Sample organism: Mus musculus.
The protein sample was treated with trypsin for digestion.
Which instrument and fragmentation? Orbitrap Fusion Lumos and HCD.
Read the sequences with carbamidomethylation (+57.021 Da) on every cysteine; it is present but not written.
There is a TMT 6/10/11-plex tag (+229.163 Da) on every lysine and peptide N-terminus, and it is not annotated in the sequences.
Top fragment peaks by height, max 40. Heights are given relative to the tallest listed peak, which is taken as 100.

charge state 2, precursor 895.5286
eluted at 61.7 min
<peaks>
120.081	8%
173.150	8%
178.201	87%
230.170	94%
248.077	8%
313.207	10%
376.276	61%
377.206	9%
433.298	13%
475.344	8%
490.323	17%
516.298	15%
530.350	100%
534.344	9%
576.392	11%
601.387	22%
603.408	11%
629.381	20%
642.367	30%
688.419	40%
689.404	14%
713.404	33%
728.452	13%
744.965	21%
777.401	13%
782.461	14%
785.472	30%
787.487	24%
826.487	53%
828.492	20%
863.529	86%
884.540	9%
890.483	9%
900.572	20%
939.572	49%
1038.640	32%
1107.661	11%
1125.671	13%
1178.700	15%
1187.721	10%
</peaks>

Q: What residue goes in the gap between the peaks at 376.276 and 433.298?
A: The peaks are 57.022 apart, matching glycine (G) with residue mass 57.021.

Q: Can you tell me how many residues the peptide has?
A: The peptide is 13 residues long.

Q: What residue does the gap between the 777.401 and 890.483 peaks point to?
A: The match is leucine or isoleucine (L/I): gap 113.082, residue mass 113.084.

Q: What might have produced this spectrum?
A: M[+15.9949]LSEALLVSAPGK, secure, 99%

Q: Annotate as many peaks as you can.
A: 230.170 intact tag; 376.276 y1; 377.206 b1; 433.298 y2; 530.350 y3; 601.387 y4; 642.367 b4-CH4SO; 688.419 y5; 713.404 b5-CH4SO; 777.401 b5; 787.487 y6; 826.487 b6-CH4SO; 863.529 p-CH4SO^2; 890.483 b6; 900.572 y7; 939.572 b7-CH4SO; 1038.640 b8-CH4SO; 1125.671 b9-CH4SO